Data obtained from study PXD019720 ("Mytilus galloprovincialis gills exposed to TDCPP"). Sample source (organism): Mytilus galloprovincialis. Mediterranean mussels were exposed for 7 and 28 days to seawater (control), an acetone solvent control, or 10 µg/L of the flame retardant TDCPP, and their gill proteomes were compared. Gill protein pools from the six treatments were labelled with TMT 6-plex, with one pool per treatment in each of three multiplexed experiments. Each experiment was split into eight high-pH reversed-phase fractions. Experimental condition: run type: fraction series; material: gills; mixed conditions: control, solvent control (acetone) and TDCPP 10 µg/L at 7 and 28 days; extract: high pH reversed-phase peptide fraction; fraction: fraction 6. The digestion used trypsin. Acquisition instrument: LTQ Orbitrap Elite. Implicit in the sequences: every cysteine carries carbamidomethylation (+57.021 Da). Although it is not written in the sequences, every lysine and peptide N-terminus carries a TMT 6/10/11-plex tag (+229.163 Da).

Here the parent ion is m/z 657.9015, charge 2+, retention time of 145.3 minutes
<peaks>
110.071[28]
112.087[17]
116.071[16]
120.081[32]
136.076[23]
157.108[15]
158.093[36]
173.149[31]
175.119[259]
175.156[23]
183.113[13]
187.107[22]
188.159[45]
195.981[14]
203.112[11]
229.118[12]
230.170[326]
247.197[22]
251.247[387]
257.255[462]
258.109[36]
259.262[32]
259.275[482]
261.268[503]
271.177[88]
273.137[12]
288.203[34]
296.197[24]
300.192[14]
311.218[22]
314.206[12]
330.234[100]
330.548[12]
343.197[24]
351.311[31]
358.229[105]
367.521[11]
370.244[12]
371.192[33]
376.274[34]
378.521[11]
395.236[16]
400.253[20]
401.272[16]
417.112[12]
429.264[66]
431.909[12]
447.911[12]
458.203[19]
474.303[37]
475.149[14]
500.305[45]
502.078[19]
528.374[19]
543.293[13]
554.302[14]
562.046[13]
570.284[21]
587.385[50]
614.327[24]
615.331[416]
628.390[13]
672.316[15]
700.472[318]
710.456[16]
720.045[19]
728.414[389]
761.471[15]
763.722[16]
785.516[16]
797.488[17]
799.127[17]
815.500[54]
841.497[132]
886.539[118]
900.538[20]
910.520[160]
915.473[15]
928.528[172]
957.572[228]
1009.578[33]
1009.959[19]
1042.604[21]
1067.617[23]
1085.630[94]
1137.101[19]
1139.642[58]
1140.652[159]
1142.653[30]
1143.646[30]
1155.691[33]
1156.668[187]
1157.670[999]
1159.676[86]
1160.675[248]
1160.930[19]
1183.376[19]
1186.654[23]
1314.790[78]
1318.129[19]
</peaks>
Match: QAADLISVLR
Certainty: 99%
Mods: only the fixed ones; Molecular formula: C55[13C]4H104N15[15N]O17; Theoretical neutral mass: 1313.7870 Da; Precursor mass error: +1.1 ppm; Cleavages seen: 9 of 9; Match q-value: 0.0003; Neutral mass: 1313.788 Da
Fragment assignments:
112.09 → Imm-R-17
157.11 → y1-18
158.09 → y1-17
175.12 → y1
230.17 → intact tag
258.11 → int(AAD)
271.18 → y2-17
288.20 → y2
296.20 → int(LIS-18)
300.19 → int(ISV)
314.21 → int(LIS)
330.23 → a1
358.23 → b1
370.24 → y3-17
371.19 → int(AADL)
401.27 → a2
429.26 → b2
474.30 → y4
500.31 → b3
587.39 → y5
615.33 → b4
700.47 → y6
728.41 → b5
797.49 → y7-18
815.50 → y7
841.50 → b6
886.54 → y8
900.54 → a7
910.52 → b7-18
928.53 → b7
957.57 → y9
1314.79 → precursor